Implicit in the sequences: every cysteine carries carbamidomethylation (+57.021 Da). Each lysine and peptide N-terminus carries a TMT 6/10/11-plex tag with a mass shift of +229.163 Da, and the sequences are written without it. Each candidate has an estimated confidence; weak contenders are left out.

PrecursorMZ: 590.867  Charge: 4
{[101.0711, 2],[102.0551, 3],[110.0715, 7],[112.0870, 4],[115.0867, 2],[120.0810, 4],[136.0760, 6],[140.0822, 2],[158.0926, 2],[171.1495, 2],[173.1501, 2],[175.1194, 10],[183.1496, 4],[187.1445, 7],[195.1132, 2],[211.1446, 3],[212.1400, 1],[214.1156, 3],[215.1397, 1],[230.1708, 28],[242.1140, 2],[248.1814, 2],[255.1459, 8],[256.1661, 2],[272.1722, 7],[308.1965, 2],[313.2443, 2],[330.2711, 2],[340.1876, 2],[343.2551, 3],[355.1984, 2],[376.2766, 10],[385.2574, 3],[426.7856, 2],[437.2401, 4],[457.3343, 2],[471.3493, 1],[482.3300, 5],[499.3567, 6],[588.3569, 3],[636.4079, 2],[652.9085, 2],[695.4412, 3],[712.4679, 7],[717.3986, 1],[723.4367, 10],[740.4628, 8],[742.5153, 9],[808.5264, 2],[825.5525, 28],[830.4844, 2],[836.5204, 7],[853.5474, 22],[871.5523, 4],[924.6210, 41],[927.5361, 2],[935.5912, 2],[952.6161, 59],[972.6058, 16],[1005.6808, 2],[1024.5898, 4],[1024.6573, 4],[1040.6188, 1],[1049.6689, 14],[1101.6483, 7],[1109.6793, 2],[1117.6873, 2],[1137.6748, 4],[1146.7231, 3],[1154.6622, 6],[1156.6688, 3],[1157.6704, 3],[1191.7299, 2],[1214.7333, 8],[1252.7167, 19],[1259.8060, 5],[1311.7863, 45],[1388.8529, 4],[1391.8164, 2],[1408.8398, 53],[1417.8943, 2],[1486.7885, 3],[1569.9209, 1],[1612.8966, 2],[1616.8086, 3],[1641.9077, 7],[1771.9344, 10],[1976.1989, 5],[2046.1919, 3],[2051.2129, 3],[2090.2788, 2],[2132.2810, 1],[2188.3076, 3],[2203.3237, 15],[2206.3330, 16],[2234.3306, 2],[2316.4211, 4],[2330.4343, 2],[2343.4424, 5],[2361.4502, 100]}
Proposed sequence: LRPGSLVPPLETEKLPR (99%)
Modified residues: only the fixed ones
Elemental formula: C102[13C]8H188N26[15N]2O28
Calculated monoisotopic mass: 2359.4357 Da
Bond coverage: 14 of 16
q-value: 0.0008
Protein: Helicase SRCAP (SRCAP, Q6ZRS2)
Neutral mass: 2359.439 Da
Stretches of unproven order: P3-S5
Explained peaks:
E immonium	102.0551
R-NH3 immonium	112.0870
y1-NH3	158.0926
y1	175.1194
internal PL-CO	183.1496
internal PP	195.1132
internal PL	211.1446
intact tag	230.1708
internal PGS	242.1140
y2-NH3	255.1459
y2	272.1722
internal PPL	308.1965
internal PLE	340.1876
b1	343.2551
internal PGSL	355.1984
y3	385.2574
internal PPLE	437.2401
internal KL	471.3493
b2-NH3	482.3300
b2	499.3567
internal TEK	588.3569
b4-NH3	636.4079
a5	712.4679
internal ETEK	717.3986
b5-NH3	723.4367
b5	740.4628
y4	742.5153
a6	825.5525
b6-NH3	836.5204
b6	853.5474
y5	871.5523
a7	924.6210
internal PLETEK	927.5361
b7-NH3	935.5912
b7	952.6161
y6	972.6058
b8	1049.6689
y7	1101.6483
b9	1146.7231
y8	1214.7333
b10	1259.8060
y9	1311.7863
b11	1388.8529
y10-NH3	1391.8164
y10	1408.8398
b14	1976.1989

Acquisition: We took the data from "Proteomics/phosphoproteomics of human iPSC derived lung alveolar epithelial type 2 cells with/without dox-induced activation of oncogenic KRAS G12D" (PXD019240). The sample is from Homo sapiens. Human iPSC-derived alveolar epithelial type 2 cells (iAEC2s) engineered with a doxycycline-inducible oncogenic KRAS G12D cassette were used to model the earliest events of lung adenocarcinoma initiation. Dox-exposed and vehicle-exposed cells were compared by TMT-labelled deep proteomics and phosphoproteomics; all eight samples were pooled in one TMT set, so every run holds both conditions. Experimental condition: strain: iPSC line with NKX2-1 GFP and SFTPC tdTomato reporters; material: iPSC-derived alveolar epithelial type 2 cells; genotype: doxycycline-inducible KRAS G12D in AAVS1; extract: whole proteome; tmt mix: doxycycline vs vehicle. Enzymatic digestion was performed using trypsin. Instrument | Q Exactive HF-X. The peak lists were processed by MaxQuant, which moves fragments of known charge to their 1+ m/z.